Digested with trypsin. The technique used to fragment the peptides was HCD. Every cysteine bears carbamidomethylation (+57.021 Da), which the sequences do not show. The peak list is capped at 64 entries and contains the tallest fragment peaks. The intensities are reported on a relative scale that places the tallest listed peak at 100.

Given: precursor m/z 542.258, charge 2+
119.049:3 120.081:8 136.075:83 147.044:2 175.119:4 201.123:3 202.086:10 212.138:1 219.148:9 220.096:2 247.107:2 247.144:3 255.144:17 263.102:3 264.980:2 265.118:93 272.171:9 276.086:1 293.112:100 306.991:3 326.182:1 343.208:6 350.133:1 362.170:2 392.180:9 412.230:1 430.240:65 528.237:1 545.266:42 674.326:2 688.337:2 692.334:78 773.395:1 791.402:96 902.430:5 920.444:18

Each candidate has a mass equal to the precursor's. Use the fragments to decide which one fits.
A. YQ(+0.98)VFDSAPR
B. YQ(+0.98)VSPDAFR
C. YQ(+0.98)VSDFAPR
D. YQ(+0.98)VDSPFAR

A, peptide YQ(+0.98)VFDSAPR.

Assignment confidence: 0.99
Annotation:
ion	m/z
y1 +R	175.119
y2 +P	272.171
y3 +A	343.208
y4 +S	430.240
y5 +D	545.266
y6 +F	692.334
y7 +V	791.402
y8 +Q(+0.98)	920.444
b2 +YQ(+0.98)	293.112
b3 +V	392.180
y2-NH3	255.144
y3-NH3	326.182
y4-H2O	412.230
y5-NH3	528.237
y6-H2O	674.326
y7-H2O	773.395
y8-H2O	902.430
b2-NH3	276.086
a2	265.118
VF-CO internal	219.148
VF internal	247.144
FD internal	263.102
FDS internal	350.133
VFD internal	362.170
imm. F	120.081
imm. Y	136.075